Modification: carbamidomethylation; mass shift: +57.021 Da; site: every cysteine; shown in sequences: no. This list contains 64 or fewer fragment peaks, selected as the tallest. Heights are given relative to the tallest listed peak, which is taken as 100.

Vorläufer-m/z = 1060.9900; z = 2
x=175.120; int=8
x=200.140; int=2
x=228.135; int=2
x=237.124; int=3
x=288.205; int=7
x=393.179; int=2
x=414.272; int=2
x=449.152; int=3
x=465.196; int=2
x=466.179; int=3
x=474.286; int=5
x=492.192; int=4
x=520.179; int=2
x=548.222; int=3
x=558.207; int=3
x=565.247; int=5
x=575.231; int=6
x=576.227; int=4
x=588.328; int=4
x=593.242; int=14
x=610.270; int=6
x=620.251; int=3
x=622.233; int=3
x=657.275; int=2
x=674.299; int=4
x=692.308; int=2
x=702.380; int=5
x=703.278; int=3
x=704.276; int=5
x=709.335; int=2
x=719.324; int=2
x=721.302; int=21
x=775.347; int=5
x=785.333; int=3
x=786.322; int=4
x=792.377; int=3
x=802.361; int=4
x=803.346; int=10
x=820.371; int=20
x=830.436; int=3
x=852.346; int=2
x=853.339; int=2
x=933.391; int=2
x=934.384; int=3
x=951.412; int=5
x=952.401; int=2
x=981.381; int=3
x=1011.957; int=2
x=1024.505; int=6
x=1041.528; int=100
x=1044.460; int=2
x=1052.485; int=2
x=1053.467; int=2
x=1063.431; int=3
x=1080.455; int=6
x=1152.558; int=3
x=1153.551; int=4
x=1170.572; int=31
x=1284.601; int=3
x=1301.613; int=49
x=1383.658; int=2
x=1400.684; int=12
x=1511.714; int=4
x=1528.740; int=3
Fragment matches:
m/z 175.120: y1
m/z 200.140: internal QV-CO
m/z 228.135: internal QV
m/z 288.205: y2
m/z 474.286: y3
m/z 565.247: a4
m/z 575.231: b4-H2O
m/z 588.328: y4
m/z 593.242: b4
m/z 704.276: b5-NH3
m/z 721.302: b5
m/z 792.377: a6
m/z 802.361: b6-H2O
m/z 803.346: b6-NH3
m/z 820.371: b6
m/z 830.436: y6
m/z 934.384: b7-NH3
m/z 951.412: b7
m/z 1024.505: y8-NH3
m/z 1041.528: y8
m/z 1052.485: parent-NH3^2
m/z 1063.431: b8-NH3
m/z 1080.455: b8
m/z 1152.558: y9-H2O
m/z 1153.551: y9-NH3
m/z 1170.572: y9
m/z 1301.613: y10
m/z 1383.658: y11-NH3
m/z 1400.684: y11
m/z 1511.714: y12-NH3
m/z 1528.740: y12
Candidates: {"(+42.01)-YQVCQVMEPNQNNWLR": "99%"}
Molecular formula: C91H137N27O28S2 | Precursor error: +4.1 ppm | Cleavages seen: 10 of 15 | From protein: Ephrin type-A receptor 7 (EPHA7, Q15375) | Location: 71-86 | Taxon: Homo sapiens | Precursor neutral mass: 2119.965 Da

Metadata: The sample under study is from Homo sapiens. The experiment used HCD for fragmentation.